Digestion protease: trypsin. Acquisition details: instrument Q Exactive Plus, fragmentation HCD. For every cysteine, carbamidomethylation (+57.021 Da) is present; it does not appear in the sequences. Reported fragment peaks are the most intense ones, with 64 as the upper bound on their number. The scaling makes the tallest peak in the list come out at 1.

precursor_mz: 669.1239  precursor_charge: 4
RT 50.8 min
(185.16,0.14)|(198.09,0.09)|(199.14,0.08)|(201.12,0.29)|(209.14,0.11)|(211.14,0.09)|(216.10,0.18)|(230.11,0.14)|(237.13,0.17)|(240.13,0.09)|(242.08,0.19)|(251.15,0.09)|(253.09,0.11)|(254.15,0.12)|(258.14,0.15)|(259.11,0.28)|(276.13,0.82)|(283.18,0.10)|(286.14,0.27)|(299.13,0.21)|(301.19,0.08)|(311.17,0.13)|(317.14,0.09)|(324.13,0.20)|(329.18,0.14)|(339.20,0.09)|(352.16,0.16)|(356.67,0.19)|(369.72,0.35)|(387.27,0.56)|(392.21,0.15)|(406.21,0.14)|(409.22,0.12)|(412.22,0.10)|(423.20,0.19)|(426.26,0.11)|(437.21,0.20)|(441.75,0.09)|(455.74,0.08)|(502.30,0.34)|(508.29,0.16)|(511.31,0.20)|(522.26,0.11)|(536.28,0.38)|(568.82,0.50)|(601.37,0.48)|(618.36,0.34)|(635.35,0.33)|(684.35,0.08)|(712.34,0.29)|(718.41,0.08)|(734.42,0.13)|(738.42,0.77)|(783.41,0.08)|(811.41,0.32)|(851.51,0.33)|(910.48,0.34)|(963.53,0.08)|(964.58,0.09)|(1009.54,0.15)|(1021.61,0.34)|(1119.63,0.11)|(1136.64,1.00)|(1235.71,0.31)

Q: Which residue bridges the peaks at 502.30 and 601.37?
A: Subtraction gives 99.07, which matches the residue mass of valine (V) (99.07).

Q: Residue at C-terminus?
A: Arginine, i.e. R.

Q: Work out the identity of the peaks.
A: 1136.64: y10+, 276.13: b2+, 738.42: y6+, 387.27: y3+, 568.82: y10++, 601.37: y5+, 369.72: y6++, 618.36: y11++, 910.48: b8+, 502.30: y4+, 1021.61: y9+, 851.51: y7+, 811.41: b7+, 1235.71: y11+, 201.12: int VT, 712.34: b6+, 259.11: b2-NH3+, 286.14: int N(deam)GL, 511.31: y9++, 437.21: int LADH, 324.13: int ADH, 356.67: b6++, 423.20: int ADHV, 216.10: int GAS, 237.13: int HV, 352.16: int DHV, 258.14: int VTG, 1009.54: b9+, 230.11: int TGA, 406.21: b7++, 329.18: int VTGA, 253.09: int DH, 426.26: y7++, 209.14: int HV-CO, 251.15: int LH, 240.13: int VTG-H2O, 317.14: int TGAS, 198.09: int GAS-H2O, 199.14: int VV, 783.41: a7+, 455.74: b8++, 684.35: a6+, 301.19: y5++, 718.41: y13++

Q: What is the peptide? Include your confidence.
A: FQLADHVVVTGASLVN(deam)GLLHVDLVR (prob. 99%)

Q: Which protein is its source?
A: Hsp20 family protein (F7D13_15550, A0ABX6EN77, Methylocystis rosea), residues 102 to 126; number of other genes with the same peptide: 1.

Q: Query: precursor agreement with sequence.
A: +0.6 ppm, based on a calculated m/z of 669.1235.

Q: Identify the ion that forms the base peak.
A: Peak m/z 1136.64 -> y10+: the last 10 residues (NGLLHVDLVR), charge 1+.

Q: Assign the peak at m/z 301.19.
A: Identity of m/z 301.19: y5++ - the last 5 residues (VDLVR), charge 2+.